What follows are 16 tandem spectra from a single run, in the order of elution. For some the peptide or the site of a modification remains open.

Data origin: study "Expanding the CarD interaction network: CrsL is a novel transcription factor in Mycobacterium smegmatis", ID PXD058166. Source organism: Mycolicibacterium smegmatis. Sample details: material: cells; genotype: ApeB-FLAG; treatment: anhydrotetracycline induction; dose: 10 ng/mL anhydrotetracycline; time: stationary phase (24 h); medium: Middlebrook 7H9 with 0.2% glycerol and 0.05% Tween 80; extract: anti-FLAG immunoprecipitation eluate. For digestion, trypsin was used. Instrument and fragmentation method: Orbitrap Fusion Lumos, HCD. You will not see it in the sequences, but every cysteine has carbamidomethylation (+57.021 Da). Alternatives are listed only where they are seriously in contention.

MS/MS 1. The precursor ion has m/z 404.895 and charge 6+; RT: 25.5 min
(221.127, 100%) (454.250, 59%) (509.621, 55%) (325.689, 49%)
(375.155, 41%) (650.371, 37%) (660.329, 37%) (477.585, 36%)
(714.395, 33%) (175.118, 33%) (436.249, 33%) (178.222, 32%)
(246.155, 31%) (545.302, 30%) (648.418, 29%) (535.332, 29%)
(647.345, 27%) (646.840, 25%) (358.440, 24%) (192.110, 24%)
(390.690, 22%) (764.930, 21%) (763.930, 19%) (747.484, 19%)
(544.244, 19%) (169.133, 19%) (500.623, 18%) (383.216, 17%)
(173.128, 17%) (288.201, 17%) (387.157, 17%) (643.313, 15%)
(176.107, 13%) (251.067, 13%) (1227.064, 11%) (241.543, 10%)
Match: TFPRPALIVHGGRDTGVPVAHAR [probable]
Peaks accounted for: 221.127 (a2), 454.250 (y4), 325.689 (y6^2), 650.371 (y6), 175.118 (y1), 246.155 (y2), 648.418 (int. PRPALI), 535.332 (int. PRPAL), 647.345 (y13^2 M+1), 646.840 (y13^2), 192.110 (y3^2), 383.216 (y3)

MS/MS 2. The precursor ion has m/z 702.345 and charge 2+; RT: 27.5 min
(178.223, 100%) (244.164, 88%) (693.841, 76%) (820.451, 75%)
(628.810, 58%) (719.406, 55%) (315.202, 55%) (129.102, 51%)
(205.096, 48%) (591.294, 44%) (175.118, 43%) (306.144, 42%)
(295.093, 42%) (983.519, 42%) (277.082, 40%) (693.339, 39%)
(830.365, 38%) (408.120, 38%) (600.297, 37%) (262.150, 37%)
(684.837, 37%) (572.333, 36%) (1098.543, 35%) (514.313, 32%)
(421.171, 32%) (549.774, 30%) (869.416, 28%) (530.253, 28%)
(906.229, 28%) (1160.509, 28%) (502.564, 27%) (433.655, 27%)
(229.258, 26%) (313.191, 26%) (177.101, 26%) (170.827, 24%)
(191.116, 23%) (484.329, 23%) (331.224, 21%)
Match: FGTDYTFEKAPK [confident]
Peaks accounted for: 244.164 (y2), 820.451 (y7), 628.810 (y11^2), 719.406 (y6), 315.202 (y3), 129.102 (y1-H2O), 205.096 (b2), 591.294 (y10-H2O^2), 306.144 (b3), 983.519 (y8), 693.339 (p-H2O^2), 600.297 (y10^2), 572.333 (y5), 1098.543 (y9), 421.171 (b4), 549.774 (y9^2), 1160.509 (b10), 177.101 (a2)

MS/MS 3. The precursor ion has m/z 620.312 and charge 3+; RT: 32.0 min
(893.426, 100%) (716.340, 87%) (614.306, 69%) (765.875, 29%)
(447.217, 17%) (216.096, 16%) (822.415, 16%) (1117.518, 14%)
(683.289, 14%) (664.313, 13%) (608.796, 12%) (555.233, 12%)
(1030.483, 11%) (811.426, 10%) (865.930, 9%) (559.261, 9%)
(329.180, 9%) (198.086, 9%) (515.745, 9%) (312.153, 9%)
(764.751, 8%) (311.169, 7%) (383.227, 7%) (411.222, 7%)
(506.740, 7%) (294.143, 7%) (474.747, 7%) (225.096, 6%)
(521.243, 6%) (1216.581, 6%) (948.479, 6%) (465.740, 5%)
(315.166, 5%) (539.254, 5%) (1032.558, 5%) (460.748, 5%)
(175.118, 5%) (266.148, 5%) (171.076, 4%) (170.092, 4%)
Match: QSLVSQVSHPLQGCYR [confident]
Peaks accounted for: 893.426 (y7), 716.340 (y12^2), 614.306 (p-H2O^3), 765.875 (y13^2), 447.217 (y7^2), 216.096 (b2), 822.415 (y14^2), 1117.518 (y9), 683.289 (y5), 664.313 (y11-NH3^2), 608.796 (y10^2), 555.233 (y4), 1030.483 (y8), 811.426 (b8-H2O), 865.930 (y15^2), 559.261 (y9^2), 329.180 (b3), 198.086 (b2-H2O), 515.745 (y8^2), 312.153 (b3-NH3), 311.169 (b3-H2O), 411.222 (b4-NH3), 474.747 (b9-H2O^2), 225.096 (int. SH), 1216.581 (y10), 948.479 (b9-H2O), 315.166 (int. VSQ), 175.118 (y1)

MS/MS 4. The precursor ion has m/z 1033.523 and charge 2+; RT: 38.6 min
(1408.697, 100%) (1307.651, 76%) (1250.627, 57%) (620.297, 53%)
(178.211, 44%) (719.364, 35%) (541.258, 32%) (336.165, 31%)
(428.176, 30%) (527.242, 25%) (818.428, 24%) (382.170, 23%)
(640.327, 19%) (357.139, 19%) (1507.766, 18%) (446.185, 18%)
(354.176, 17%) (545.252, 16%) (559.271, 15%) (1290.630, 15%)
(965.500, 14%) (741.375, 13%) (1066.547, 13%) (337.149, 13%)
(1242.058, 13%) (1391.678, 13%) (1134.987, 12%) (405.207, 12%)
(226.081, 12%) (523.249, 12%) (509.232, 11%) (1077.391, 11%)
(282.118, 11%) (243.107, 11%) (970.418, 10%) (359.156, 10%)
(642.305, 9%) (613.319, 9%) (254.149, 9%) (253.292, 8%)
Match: LSGTEAVTGPSTFVVTNNGSK [confident]
Peaks accounted for: 1408.697 (y14), 1307.651 (y13), 1250.627 (y12), 620.297 (y6), 719.364 (y7), 541.258 (b6-H2O), 818.428 (y8), 640.327 (b7-H2O), 1507.766 (y15), 559.271 (b6), 1290.630 (y13-NH3), 965.500 (y9), 741.375 (b8-H2O), 1066.547 (y10), 1391.678 (y14-NH3), 405.207 (y4), 359.156 (int. GTEA)

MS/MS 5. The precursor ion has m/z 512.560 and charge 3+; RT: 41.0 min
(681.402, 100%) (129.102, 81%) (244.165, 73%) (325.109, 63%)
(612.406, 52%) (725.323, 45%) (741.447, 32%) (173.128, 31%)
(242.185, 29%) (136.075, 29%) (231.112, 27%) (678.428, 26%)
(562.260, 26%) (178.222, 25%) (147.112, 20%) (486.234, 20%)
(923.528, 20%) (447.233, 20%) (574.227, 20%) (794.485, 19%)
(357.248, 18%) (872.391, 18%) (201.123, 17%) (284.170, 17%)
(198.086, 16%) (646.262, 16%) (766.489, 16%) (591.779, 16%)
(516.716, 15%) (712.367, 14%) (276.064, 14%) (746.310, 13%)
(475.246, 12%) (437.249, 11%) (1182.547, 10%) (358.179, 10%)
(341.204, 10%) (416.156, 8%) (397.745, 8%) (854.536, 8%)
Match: QFIDCFYDYHK [confident]
Peaks accounted for: 129.102 (y1-H2O), 725.323 (y5), 136.075 (imm Y), 562.260 (y4), 147.112 (y1), 486.234 (b4-H2O), 447.233 (y3), 574.227 (y8^2), 872.391 (y6), 284.170 (y2), 646.262 (b5-H2O), 516.716 (y7^2), 416.156 (int. DYH)
Probably mixed in: TVRPLNIEVGVLPK [z=3] - 201.123 (b2), 244.165 (y2), 357.248 (y3), 612.406 (y6), 681.402 (b6), 741.447 (y7), 794.485 (b7), 854.536 (y8), 923.528 (b8)

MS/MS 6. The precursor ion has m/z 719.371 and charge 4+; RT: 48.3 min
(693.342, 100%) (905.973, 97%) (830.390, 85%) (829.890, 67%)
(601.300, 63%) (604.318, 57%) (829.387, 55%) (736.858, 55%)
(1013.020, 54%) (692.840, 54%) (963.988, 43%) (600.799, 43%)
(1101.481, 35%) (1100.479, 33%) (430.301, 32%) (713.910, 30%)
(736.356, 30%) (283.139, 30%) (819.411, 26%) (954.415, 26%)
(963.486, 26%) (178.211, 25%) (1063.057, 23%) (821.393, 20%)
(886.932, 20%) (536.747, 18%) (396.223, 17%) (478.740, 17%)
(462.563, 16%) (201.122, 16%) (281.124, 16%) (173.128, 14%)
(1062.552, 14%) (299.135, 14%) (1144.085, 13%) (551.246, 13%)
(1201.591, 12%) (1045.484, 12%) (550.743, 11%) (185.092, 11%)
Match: VTTGQTYVVDPDGDHRFTVAAVDLGIK [probable]
Peaks accounted for: 905.973 (y17^2), 604.318 (y17^3), 1013.020 (y19^2), 963.988 (y18^2 M+1), 430.301 (y4), 713.910 (y13^2), 963.486 (y18^2), 1063.057 (y20^2 M+1), 201.122 (b2), 173.128 (a2), 1062.552 (y20^2), 1144.085 (y21^2)

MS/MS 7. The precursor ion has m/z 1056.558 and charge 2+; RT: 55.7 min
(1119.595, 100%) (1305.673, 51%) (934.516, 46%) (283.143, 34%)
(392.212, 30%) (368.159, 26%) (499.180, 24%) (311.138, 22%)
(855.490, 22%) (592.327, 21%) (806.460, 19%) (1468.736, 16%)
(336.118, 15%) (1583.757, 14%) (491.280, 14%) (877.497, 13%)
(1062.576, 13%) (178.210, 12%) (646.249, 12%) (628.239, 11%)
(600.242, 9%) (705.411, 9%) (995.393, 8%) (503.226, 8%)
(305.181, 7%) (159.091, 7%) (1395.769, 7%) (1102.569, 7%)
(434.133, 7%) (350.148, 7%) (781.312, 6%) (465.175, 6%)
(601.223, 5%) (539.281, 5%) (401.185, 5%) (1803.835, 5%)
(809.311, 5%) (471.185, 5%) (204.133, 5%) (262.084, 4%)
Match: GLLCTGDPTAGTIPVENVIGK [possible]
Peaks accounted for: 855.490 (y8), 1395.769 (y14), 204.133 (y2)

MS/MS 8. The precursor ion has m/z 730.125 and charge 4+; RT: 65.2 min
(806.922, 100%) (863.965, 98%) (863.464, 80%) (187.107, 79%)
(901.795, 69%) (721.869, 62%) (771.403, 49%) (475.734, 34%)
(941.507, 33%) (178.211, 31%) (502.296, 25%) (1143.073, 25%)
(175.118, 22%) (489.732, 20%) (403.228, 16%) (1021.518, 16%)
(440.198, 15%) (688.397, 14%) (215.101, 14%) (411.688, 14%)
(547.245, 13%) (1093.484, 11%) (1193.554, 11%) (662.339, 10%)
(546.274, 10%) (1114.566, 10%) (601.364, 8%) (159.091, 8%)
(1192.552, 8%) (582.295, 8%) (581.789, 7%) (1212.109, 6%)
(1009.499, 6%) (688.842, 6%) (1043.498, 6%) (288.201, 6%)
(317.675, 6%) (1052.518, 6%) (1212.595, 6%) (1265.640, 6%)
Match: DVPIAHGWCGVLAVPRDWEASVVLDR [confident]
Peaks accounted for: 806.922 (y14^2), 863.965 (y15^2 M+1), 863.464 (y15^2), 187.107 (a2), 901.795 (y24^3), 721.869 (y12^2), 771.403 (y13^2), 941.507 (y17^2), 502.296 (y4), 1143.073 (y20^2), 175.118 (y1), 403.228 (y3), 1021.518 (y18^2), 688.397 (y6), 215.101 (b2), 547.245 (b10^2), 1093.484 (b10), 1193.554 (b11 M+1), 662.339 (int. PIAHGW), 1114.566 (y19^2), 601.364 (y5), 159.091 (imm W), 1192.552 (b11), 688.842 (b13^2)

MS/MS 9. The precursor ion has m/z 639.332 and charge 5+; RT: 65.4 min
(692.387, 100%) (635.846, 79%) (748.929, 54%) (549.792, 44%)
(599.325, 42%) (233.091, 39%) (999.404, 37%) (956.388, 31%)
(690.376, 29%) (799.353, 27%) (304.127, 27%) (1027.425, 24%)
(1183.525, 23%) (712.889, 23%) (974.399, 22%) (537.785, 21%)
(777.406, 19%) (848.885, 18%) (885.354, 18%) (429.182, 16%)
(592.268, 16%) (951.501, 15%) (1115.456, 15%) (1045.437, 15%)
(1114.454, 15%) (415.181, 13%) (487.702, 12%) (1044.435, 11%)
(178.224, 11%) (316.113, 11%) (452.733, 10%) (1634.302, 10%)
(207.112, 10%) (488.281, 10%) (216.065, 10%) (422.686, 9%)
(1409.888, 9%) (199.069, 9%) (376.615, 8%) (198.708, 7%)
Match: RAYRIEDGIPVLLVDEAVAIEDDAEHQR [probable]
Peaks accounted for: 692.387 (b12^2), 635.846 (b11^2), 748.929 (b13^2), 999.404 (y8), 799.353 (y14^2), 1183.525 (y10), 537.785 (b9^2), 848.885 (y15^2), 592.268 (y10^2), 415.181 (int. IEDG), 316.113 (int. DEA), 452.733 (b7^2)

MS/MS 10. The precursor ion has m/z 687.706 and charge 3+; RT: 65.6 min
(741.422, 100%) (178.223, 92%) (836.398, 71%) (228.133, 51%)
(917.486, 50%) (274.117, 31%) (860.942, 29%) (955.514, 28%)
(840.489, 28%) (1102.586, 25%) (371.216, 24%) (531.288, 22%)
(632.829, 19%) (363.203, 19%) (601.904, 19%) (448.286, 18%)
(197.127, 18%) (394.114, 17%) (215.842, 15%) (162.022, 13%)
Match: VQLDLFDKFDVPINLER [probable]
Peaks accounted for: 741.422 (y6), 228.133 (b2), 917.486 (y15^2), 860.942 (y14^2), 955.514 (y8), 840.489 (y7), 1102.586 (y9), 371.216 (y6^2), 531.288 (y4), 197.127 (int. VP)

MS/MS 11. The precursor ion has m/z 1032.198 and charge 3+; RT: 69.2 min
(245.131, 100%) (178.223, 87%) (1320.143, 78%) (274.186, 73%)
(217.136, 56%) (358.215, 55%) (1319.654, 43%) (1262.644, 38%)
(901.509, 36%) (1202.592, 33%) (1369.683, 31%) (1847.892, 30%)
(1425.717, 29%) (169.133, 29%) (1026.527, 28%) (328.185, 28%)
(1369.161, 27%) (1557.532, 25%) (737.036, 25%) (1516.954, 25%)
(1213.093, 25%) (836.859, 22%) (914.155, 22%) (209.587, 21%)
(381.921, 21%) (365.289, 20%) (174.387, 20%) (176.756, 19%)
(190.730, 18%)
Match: LMLVDVDADALKAHADTLGEDVATAVADVR [possible]
Peaks accounted for: 245.131 (b2), 274.186 (y2), 217.136 (a2), 358.215 (b3), 1319.654 (y26^2), 901.509 (y9), 1202.592 (y12), 1425.717 (y28^2), 1026.527 (y20^2), 328.185 (int. LVD), 1369.161 (y27^2)

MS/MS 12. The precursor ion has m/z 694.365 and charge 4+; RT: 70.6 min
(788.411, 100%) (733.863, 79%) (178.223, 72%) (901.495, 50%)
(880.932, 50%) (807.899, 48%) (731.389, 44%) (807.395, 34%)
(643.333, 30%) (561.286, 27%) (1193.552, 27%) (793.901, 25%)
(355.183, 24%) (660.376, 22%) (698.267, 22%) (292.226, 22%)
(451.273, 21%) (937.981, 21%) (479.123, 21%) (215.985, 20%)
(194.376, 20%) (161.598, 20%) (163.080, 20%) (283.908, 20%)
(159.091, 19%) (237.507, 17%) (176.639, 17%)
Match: LTKGEFDHLPEQAFFLIGGLDDLAK [probable]
Peaks accounted for: 788.411 (y8), 733.863 (b13^2), 901.495 (y9), 880.932 (b15^2), 807.899 (b14^2 M+1), 731.389 (y7), 807.395 (b14^2), 561.286 (y5)

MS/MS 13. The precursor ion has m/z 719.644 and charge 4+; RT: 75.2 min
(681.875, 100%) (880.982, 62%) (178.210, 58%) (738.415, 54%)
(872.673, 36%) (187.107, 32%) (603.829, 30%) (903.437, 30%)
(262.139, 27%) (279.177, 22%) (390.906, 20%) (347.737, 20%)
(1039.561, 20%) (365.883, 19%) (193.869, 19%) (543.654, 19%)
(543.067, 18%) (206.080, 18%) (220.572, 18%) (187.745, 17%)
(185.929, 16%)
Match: YCAQLPVAVIGDILGVPEPDRPNILR [possible]
Peaks accounted for: 681.875 (y12^2), 880.982 (y16^2), 738.415 (y13^2), 603.829 (y10^2), 903.437 (b8)

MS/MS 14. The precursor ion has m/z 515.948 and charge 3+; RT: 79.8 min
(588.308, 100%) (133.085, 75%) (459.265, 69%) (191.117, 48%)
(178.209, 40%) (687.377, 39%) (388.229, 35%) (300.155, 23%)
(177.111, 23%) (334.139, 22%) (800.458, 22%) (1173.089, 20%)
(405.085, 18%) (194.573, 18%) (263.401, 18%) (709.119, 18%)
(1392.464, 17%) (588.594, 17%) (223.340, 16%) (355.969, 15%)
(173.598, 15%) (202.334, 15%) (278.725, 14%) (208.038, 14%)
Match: AFDALVEIVEAAAAR [probable]
Peaks accounted for: 588.308 (y6), 459.265 (y5), 191.117 (a2), 687.377 (y7), 388.229 (y4), 300.155 (int. DAL), 334.139 (b3), 800.458 (y8)

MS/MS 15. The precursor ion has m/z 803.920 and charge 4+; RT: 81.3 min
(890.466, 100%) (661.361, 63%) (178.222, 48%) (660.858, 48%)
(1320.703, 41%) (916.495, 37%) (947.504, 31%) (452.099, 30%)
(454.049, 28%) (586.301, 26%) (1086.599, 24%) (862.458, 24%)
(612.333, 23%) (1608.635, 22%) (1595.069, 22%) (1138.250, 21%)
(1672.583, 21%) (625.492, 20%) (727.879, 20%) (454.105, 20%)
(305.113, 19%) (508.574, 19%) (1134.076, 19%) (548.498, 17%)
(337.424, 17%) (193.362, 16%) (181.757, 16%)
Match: FDGAESILLATAMLGATVMPHAVYLHSGLAR [possible]
Peaks accounted for: 890.466 (y17^2), 661.361 (y12^2 M+1), 660.858 (y12^2), 1320.703 (y12), 916.495 (y8), 1086.599 (y10), 612.333 (y11^2), 1134.076 (y22^2)

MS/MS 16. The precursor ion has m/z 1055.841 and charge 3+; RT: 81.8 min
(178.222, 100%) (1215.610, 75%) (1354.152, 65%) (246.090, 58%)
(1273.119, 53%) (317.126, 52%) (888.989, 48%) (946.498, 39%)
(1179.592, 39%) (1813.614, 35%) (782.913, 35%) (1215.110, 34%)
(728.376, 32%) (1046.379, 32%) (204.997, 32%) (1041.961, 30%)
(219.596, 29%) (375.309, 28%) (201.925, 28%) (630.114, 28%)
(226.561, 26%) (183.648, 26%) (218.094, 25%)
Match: NMAAAYDAGFFDDLVTPFLGVYRDNNLR [probable]
Peaks accounted for: 1215.610 (y21^2 M+1), 1354.152 (y23^2), 246.090 (b2), 317.126 (b3), 888.989 (y15^2), 946.498 (y16^2), 1179.592 (y20^2), 782.913 (y13^2), 1215.110 (y21^2), 218.094 (a2)